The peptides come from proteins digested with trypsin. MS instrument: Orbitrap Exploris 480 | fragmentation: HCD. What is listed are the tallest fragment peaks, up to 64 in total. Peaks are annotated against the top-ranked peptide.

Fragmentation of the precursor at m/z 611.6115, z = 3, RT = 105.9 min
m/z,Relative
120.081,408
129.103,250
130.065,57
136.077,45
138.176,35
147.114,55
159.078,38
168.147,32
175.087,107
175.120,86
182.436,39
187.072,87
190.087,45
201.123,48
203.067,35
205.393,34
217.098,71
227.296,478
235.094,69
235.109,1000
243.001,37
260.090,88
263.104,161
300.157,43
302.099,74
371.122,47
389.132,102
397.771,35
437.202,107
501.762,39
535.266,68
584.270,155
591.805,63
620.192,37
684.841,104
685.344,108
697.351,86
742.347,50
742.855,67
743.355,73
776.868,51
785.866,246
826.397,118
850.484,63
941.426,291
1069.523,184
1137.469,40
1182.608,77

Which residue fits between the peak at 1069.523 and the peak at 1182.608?
For a gap of 113.085, the match is leucine or isoleucine (L/I), with residue mass 113.084.

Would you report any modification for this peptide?
Yes, methylthio (MMTS) blocking on C13.

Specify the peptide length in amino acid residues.
It contains 15 residues.

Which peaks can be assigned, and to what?
235.11 (a2); 120.08 (imm F); 941.43 (y7); 785.87 (y13++); 1069.52 (y8); 263.10 (b2); 584.27 (y4); 826.40 (y6); 685.34 (y11++ iso1); 437.20 (y3); 684.84 (y11++); 389.13 (SDGE internal); 260.09 (SDG internal); 187.07 (GE internal); 175.12 (y1); 697.35 (y5); 1182.61 (y9); 302.10 (DGE internal); 743.36 (y12++ iso2); 535.27 (y8++); 742.86 (y12++ iso1); 591.81 (y9++); 776.87 (y13-H2O++); 742.35 (y12++); 300.16 (GEL internal); 159.08 (GE-CO internal); 203.07 (SD internal)

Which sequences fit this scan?
DFSDGELKDELFC[Methylthio]IR (prob. 99%)

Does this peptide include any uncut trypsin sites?
Uncut after K8; total 1.